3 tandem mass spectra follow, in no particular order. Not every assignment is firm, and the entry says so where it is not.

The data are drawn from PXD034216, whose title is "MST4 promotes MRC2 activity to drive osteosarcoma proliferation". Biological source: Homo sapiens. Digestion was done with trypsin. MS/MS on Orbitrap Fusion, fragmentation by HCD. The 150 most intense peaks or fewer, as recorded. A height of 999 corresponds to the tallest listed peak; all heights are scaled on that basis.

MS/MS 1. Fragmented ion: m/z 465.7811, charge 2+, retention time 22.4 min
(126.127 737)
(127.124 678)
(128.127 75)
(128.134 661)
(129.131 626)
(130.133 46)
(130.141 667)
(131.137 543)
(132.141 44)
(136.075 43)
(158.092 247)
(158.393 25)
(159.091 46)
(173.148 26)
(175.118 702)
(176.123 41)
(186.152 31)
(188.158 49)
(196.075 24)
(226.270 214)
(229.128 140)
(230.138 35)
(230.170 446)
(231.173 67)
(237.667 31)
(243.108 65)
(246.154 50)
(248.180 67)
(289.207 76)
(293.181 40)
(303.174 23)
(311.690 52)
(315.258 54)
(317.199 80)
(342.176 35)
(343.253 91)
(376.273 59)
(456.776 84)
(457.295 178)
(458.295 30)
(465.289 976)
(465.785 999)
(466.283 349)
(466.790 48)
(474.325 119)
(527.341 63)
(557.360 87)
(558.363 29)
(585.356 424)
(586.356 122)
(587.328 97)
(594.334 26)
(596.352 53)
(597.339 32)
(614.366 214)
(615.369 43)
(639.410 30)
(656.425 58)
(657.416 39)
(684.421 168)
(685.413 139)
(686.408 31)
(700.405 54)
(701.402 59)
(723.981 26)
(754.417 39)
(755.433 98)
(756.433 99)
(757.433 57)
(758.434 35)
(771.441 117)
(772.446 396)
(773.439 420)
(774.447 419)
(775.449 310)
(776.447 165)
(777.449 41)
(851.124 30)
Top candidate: [TMT6plex]-SPLSAAR, 55%
Assignments:
reporter: 126.13
y1: 175.12
reporter: 127.12
reporter: 130.14
reporter: 128.13
reporter: 129.13
reporter: 131.14
intact tag: 230.17
y1-NH3: 158.09
b4: 614.37
y2-NH3: 229.13
b5: 685.41
b6: 756.43
precursor-H2O++: 456.78
b1: 317.20
a1: 289.21
reporter: 128.13
intact tag isotope: 231.17
b3: 527.34
b6 isotope: 757.43
b4-H2O: 596.35
y2: 246.15
reporter: 130.13
reporter isotope: 132.14
b4 isotope: 615.37
y1 isotope: 176.12
b6 2nd isotope: 758.43
y6-NH3: 597.34

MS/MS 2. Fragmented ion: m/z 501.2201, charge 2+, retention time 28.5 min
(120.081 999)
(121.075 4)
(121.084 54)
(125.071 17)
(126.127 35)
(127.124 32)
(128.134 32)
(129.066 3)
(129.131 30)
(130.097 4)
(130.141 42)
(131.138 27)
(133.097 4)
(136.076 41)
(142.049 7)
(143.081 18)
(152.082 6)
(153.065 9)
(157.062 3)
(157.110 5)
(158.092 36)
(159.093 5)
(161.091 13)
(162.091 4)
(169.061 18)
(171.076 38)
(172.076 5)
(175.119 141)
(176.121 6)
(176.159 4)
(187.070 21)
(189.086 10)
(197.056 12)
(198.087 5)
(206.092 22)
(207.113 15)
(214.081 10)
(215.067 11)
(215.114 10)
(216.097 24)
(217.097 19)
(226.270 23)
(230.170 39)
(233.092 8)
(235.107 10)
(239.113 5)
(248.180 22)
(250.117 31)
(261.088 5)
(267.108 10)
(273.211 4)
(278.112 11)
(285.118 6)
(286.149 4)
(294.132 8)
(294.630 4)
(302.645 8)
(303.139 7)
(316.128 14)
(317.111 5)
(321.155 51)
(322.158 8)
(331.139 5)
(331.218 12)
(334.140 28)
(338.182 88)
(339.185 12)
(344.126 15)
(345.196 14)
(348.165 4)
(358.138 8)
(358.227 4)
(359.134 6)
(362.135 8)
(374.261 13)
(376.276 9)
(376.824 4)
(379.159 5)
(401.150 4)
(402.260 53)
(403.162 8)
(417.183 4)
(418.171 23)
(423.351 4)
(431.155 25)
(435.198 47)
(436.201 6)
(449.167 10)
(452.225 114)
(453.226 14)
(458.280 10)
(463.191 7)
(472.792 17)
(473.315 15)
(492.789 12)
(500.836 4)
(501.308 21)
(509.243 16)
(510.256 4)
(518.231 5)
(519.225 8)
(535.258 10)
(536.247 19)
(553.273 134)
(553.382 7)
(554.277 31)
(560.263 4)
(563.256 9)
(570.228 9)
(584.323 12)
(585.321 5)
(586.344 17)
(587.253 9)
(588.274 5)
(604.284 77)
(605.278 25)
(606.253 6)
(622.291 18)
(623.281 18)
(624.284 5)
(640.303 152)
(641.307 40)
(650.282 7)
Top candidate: [Acetyl]-M[Oxidation]ATSSQYR, 70%
Assignments:
y5: 640.30
y1: 175.12
y4: 553.27
y2: 338.18
y2-NH3: 321.16
reporter: 130.14
Imm-Y: 136.08
y5 isotope: 641.31
y1-NH3: 158.09
reporter: 126.13
reporter: 128.13
reporter: 127.12
y4 isotope: 554.28
reporter: 129.13
a3: 334.14
reporter: 131.14
b4-H2O: 431.16
y4-NH3: 536.25
y5-H2O: 622.29
y5-NH3: 623.28
b3-H2O: 344.13
y2 isotope: 339.19
y4-H2O: 535.26
b4: 449.17
b3: 362.14
y2-NH3 isotope: 322.16
a2: 233.09
y1 isotope: 176.12
y1-H2O: 157.11
y5-NH3 isotope: 624.28
int SQY: 379.16
b2: 261.09

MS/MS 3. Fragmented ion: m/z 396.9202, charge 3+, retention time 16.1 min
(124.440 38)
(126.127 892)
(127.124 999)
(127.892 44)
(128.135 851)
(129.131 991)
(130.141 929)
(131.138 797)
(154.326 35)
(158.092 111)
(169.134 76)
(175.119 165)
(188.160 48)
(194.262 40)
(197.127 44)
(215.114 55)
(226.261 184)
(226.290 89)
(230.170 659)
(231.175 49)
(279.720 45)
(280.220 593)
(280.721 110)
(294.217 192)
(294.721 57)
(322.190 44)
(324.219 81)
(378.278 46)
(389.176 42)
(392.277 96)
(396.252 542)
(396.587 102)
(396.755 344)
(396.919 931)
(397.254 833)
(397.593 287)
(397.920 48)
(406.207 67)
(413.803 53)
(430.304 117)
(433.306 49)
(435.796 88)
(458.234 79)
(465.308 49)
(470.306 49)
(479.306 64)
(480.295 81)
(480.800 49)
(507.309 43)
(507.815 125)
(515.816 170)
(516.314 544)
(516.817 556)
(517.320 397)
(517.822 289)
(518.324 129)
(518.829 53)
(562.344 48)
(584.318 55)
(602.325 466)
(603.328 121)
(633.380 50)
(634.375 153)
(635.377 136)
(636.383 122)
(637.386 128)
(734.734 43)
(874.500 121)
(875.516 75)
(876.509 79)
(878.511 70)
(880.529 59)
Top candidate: [TMT6plex]-K[TMT6plex]PVSSGR, 75%
Assignments:
reporter: 127.12
reporter: 129.13
precursor+++: 396.92
reporter: 130.14
reporter: 126.13
reporter: 128.14
precursor+++ isotope: 397.25
reporter: 131.14
intact tag: 230.17
y6: 602.33
b1++: 294.22
y1: 175.12
b6++: 507.82
y6 isotope: 603.33
y1-NH3: 158.09
b3++: 392.28
b4++: 435.80
y4: 406.21
b5++: 479.31
b1++ isotope: 294.72
y6-H2O: 584.32
y2-NH3: 215.11
b5-H2O++: 470.31
intact tag isotope: 231.18
y4-NH3: 389.18